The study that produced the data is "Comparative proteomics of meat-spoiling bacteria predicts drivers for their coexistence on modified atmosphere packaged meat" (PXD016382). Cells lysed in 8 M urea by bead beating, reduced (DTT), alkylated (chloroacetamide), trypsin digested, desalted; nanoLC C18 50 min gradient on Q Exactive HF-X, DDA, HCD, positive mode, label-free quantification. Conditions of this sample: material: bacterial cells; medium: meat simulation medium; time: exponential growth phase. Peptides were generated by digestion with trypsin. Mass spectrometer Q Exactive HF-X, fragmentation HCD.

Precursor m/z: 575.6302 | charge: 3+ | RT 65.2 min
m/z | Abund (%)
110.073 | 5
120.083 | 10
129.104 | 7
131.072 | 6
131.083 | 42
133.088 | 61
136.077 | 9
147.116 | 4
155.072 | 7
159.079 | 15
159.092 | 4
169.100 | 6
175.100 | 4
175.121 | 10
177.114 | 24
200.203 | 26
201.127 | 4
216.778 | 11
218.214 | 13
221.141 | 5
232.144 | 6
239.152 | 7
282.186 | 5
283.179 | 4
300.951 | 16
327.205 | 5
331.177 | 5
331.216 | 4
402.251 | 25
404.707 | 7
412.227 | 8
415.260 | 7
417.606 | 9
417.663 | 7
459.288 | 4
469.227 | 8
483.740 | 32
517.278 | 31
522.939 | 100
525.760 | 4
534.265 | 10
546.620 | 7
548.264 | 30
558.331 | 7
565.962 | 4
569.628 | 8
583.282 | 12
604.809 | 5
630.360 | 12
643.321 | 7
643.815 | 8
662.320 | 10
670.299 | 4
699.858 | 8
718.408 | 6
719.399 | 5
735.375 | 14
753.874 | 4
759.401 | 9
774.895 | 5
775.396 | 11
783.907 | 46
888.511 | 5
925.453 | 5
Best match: SAPAIIFIDEIDAVGR plus a calcium ion in place of two protons (+37.947 Da), site not determined [good]
Measured neutral mass: 1723.869 Da
Identified fragments:
| m/z | ion |
|---|---|
| 120.08 | imm(F) |
| 131.08 | a2 |
| 159.08 | b2 |
| 175.12 | y1 |
| 232.14 | y2 |
| 282.19 | int(PAI) |
| 331.22 | y3 |
| 402.25 | y4 |
| 517.28 | y5 |
| 522.94 | y14^3+ |
| 546.62 | y15^3+ |
| 569.63 | p-H2O^3+ |
| 630.36 | y6 |
| 643.32 | y11^2+ |
| 699.86 | y12^2+ |
| 735.38 | y13^2+ |
| 759.40 | y7 |
| 774.90 | y14-H2O^2+ |
| 775.40 | y14-NH3^2+ |
| 783.91 | y14^2+ |